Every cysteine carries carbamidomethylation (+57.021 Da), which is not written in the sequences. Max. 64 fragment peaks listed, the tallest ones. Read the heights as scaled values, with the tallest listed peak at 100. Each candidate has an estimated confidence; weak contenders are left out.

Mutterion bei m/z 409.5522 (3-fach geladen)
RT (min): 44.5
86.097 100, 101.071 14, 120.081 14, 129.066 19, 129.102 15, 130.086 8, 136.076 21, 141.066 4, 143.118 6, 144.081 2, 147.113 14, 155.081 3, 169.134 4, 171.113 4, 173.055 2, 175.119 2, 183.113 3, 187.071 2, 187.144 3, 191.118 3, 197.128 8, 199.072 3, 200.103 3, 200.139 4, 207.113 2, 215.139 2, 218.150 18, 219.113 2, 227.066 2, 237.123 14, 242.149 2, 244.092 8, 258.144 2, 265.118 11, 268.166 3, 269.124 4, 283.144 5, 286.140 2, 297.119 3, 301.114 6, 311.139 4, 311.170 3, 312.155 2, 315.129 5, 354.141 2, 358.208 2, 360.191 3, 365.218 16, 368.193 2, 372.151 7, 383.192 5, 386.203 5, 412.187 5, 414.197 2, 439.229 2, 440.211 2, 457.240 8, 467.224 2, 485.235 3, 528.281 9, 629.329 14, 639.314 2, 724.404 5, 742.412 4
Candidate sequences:
1. AGADGILTYFAK (confident, 99%)
Molecular formula: C57H87N13O17 | Calculated monoisotopic mass: 1225.6343 Da | Error: +0.4 ppm | Explained intensity: 86% | Bond coverage: 10 of 11 | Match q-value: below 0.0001 | Organism: Aliivibrio salmonicida | Neutral mass: 1225.635 Da
Marked peaks:
y1+: 147.113
y2+: 218.150
y3+: 365.218
y3++: 183.113
y4+: 528.281
y5+: 629.329
y6+: 742.412
b2+: 129.066
b3+: 200.103
b4+: 315.129
b5+: 372.151
b6+: 485.235
y1-H2O+: 129.102
y1-NH3+: 130.086
y2-H2O+: 200.139
y6-H2O+: 724.404
b4-H2O+: 297.119
b5-H2O+: 354.141
b6-H2O+: 467.224
a2+: 101.071
a6+: 457.240
internal GI-CO: 143.118
internal GI: 171.113
internal DG: 173.055
internal AD: 187.071
internal LT-CO: 187.144
internal FA-CO: 191.118
internal LT-H2O: 197.128
internal LT: 215.139
internal FA: 219.113
internal TY-CO: 237.123
internal GAD: 244.092
internal TY: 265.118
internal YF-CO: 283.144
internal DGI: 286.140
internal GADG: 301.114
internal YF: 311.139
internal TYF: 412.187
immonium L/I: 86.097
immonium F: 120.081
immonium Y: 136.076

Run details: Material from Aliivibrio salmonicida LFI1238 was analysed. Conditions of this sample: strain: LFI1238; medium: minimal medium with 1% beta-chitin as sole carbon source; time: mid-exponential phase. Peptides were generated by digestion with trypsin. Fragmentation was carried out by HCD, with Q Exactive as the instrument.